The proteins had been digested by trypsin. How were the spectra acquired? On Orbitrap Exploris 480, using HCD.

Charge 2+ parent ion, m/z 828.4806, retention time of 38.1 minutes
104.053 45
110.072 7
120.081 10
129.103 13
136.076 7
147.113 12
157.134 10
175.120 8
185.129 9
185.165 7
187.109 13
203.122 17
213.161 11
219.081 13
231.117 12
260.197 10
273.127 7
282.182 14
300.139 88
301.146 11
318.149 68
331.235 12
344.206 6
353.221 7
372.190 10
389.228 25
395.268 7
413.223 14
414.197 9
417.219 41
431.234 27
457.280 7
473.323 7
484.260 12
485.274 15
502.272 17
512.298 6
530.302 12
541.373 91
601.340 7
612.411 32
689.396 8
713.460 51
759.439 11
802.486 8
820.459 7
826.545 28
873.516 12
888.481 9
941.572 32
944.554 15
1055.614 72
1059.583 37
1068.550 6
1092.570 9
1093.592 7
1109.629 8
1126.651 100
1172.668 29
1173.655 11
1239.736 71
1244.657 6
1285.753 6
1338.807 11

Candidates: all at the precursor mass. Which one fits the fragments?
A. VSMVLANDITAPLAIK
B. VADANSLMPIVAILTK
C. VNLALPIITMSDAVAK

A fits best.

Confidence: 99%
Annotation:
* 147.113 = y1
* 260.197 = y2
* 331.235 = y3
* 541.373 = y5
* 612.411 = y6
* 713.460 = y7
* 826.545 = y8
* 941.572 = y9
* 1055.614 = y10
* 1126.651 = y11
* 1239.736 = y12
* 1338.807 = y13
* 187.109 = b2
* 318.149 = b3
* 417.219 = b4
* 530.302 = b5
* 601.340 = b6
* 129.103 = y1-H2O
* 1109.629 = y11-NH3
* 300.139 = b3-H2O
* 512.298 = b5-H2O
* 157.134 = int(LA-CO)
* 185.129 = int(LA)
* 185.165 = int(VL-CO)
* 203.122 = int(MV-CO)
* 213.161 = int(VL)
* 219.081 = int(SM)
* 231.117 = int(MV)
* 282.182 = int(APL)
* 353.221 = int(APLA)
* 395.268 = int(PLAI)
* 414.197 = int(LAND)
* 431.234 = int(SMVL)
* 104.053 = Imm-M